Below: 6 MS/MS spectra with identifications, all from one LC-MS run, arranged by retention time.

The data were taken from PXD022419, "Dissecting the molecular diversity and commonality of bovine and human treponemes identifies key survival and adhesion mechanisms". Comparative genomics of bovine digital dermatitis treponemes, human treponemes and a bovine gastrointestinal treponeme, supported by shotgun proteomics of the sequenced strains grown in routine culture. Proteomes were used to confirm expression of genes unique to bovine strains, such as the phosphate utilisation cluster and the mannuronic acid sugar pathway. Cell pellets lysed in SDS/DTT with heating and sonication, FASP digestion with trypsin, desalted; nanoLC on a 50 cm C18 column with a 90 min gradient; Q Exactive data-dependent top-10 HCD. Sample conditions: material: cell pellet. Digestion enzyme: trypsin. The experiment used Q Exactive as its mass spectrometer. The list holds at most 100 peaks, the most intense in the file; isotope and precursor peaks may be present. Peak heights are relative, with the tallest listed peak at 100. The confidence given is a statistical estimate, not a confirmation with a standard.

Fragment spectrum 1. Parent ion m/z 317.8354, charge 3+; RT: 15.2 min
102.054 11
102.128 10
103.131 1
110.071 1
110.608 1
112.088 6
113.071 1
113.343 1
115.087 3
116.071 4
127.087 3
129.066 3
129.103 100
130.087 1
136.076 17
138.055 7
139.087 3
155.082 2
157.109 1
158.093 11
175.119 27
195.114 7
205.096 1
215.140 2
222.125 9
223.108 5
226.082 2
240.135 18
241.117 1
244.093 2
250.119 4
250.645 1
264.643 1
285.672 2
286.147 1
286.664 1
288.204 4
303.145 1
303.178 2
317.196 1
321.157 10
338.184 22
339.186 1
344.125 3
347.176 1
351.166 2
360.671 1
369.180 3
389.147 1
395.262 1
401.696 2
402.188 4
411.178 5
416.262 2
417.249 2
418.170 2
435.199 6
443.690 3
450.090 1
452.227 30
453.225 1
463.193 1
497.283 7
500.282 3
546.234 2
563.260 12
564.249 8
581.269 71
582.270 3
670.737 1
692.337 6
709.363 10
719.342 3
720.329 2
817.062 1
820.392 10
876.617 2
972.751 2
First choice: LEKENYR (99%)
Mods: none; Bond coverage: 5 of 6; Neutral mass: 950.484 Da
Interpreted peaks:
mz,ion
581.269,y4
452.227,y3
175.119,y1
338.184,y2
136.076,imm. Y
563.260,y4-H2O
102.054,imm. E
158.093,y1-NH3
820.392,y6-H2O
709.363,y5
321.157,y2-NH3
692.337,y5-NH3
435.199,y3-NH3
112.088,imm. R-NH3
582.270,y4 13C
226.082,internal EN-H2O
215.140,a2
244.093,internal EN
339.186,y2 13C
157.109,y1-H2O

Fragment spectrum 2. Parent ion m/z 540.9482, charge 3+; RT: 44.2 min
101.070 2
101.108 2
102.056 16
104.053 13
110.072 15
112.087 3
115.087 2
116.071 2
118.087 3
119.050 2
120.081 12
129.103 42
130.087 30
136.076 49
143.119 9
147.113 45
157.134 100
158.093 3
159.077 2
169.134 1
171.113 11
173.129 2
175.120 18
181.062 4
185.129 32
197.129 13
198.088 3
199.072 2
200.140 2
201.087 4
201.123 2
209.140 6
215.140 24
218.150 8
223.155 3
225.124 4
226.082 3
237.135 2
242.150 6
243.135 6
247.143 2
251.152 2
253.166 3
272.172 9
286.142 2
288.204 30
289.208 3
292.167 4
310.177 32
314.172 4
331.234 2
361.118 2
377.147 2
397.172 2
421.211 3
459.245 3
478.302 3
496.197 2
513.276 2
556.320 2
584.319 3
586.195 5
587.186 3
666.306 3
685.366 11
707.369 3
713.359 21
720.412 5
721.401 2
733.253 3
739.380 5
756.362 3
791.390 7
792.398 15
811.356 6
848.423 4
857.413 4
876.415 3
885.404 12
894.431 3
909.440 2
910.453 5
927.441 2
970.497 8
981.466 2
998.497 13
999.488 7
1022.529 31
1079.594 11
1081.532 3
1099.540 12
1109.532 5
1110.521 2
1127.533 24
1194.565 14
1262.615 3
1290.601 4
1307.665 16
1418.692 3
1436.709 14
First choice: ALELGDLRENAEYK (99%)
Mods: none; Bond coverage: 6 of 13; Neutral mass: 1619.823 Da
Interpreted peaks:
mz,ion
157.134,a2
136.076,imm. Y
147.113,y1
129.103,y1-H2O
310.177,y2
185.129,b2
1022.529,y8
130.087,y1-NH3
215.140,internal LE-CO
1307.665,y11
102.056,imm. E
1436.709,y12
171.113,internal LG
143.119,internal LG-CO
243.135,internal LE
225.124,internal LE-H2O
292.167,y2-H2O
314.172,b3
201.087,internal AE
421.211,y3-H2O
1418.692,y12-H2O
112.087,imm. R-NH3
909.440,y7
513.276,internal LREN
286.142,internal LGD
101.108,imm. K

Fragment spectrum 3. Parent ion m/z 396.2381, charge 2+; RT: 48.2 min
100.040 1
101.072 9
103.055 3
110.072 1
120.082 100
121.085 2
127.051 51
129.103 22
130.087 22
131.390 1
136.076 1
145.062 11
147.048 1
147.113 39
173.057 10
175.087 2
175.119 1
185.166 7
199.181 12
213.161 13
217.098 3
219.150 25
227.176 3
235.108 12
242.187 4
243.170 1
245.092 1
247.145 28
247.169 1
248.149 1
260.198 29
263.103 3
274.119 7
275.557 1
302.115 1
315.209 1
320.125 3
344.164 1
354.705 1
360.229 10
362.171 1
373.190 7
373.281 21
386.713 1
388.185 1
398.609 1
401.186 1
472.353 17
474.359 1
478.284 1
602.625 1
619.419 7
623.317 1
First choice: GDFVLLK (99%)
Mods: none; Bond coverage: 5 of 6; Neutral mass: 790.462 Da
Interpreted peaks:
mz,ion
120.082,imm. F
147.113,y1
260.198,y2
247.145,internal FV
219.150,internal FV-CO
130.087,y1-NH3
129.103,y1-H2O
373.281,y3
472.353,y4
213.161,internal VL
235.108,internal DF-CO
199.181,internal LL-CO
145.062,a2
173.057,b2
360.229,internal FVL
185.166,internal VL-CO
619.419,y5
242.187,y2-H2O
320.125,b3
263.103,internal DF
227.176,internal LL
121.085,imm. F 13C
243.170,y2-NH3
401.186,b4-H2O
302.115,b3-H2O
362.171,internal DFV
248.149,internal FV 13C

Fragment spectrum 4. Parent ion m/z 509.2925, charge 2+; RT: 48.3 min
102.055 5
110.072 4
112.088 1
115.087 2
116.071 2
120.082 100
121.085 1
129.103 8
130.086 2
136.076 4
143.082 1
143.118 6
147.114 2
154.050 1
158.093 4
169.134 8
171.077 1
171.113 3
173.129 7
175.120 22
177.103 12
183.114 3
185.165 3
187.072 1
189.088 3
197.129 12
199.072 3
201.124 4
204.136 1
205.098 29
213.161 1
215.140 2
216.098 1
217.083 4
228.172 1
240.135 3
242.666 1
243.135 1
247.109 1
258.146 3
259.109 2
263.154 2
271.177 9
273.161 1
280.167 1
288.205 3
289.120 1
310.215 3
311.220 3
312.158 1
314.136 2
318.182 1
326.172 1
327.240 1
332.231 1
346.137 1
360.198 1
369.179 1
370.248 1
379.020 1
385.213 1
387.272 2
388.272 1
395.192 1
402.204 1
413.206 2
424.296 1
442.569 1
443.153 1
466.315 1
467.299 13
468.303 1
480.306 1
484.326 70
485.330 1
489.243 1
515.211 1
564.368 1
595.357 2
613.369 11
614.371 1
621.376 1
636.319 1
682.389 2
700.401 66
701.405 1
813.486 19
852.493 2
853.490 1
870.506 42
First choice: FGLSEPVIR (99%)
Mods: none; Bond coverage: 8 of 8; Neutral mass: 1016.570 Da
Interpreted peaks:
mz,ion
120.082,imm. F
484.326,y4
700.401,y6
870.506,y8
205.098,b2
175.120,y1
813.486,y7
467.299,y4-NH3
197.129,internal PV
177.103,a2
613.369,y5
271.177,y2-NH3
169.134,internal PV-CO
173.129,internal LS-CO
143.118,internal GL-CO
102.055,imm. E
158.093,y1-NH3
201.124,internal LS
217.083,internal SE
288.205,y2
185.165,internal VI-CO
183.114,internal LS-H2O
310.215,internal PVI
240.135,internal GLS-H2O
199.072,internal SE-H2O
258.146,internal GLS
189.088,internal SE-CO
171.113,internal GL
682.389,y6-H2O
413.206,internal SEPV
387.272,y3
852.493,y8-H2O
314.136,internal SEP
595.357,y5-H2O
318.182,b3
701.405,y6 13C
213.161,internal VI
242.666,y4++
485.330,y4 13C
121.085,imm. F 13C
112.088,imm. R-NH3
370.248,y3-NH3
853.490,y8-H2O 13C
466.315,y4-H2O
326.172,internal EPV
614.371,y5 13C
468.303,y4-NH3 13C
388.272,y3 13C

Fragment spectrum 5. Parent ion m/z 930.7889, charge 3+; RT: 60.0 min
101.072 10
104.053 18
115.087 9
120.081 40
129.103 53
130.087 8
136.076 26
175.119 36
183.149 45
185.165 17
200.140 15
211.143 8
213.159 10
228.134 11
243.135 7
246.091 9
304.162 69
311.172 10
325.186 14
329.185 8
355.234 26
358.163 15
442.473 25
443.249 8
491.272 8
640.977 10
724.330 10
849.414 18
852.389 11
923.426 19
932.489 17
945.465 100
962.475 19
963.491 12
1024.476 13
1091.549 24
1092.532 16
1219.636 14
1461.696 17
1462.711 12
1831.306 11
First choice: AKYMADTNFTSVPLGGLTAQAYADER (90%)
Mods: none; Bond coverage: 7 of 25; Neutral mass: 2789.345 Da
Interpreted peaks:
mz,ion
304.162,y2
120.081,imm. F
175.119,y1
136.076,imm. Y
923.426,y8
104.053,imm. M
200.140,b2
325.186,internal PLGG
1024.476,y9
852.389,y7
228.134,internal LGG
101.072,imm. Q
724.330,y6
329.185,internal GGLT

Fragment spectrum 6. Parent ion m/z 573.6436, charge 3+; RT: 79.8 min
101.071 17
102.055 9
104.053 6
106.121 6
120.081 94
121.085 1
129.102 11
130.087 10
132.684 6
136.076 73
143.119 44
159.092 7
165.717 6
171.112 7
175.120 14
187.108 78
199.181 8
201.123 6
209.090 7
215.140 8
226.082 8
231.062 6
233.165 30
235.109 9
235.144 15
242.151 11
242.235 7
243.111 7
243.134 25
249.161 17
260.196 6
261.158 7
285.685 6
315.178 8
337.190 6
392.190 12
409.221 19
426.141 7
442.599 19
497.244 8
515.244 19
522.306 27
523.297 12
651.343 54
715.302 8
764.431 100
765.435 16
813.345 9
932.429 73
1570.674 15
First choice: SDIQAVQNVLEIFSR (90%)
Mods: none; Bond coverage: 6 of 14; Neutral mass: 1717.909 Da
Interpreted peaks:
mz,ion
764.431,y6
120.081,imm. F
651.343,y5
522.306,y4
515.244,b5
409.221,y3
101.071,imm. Q
765.435,y6 13C
175.120,y1
392.190,y3-NH3
102.055,imm. E
121.085,imm. F 13C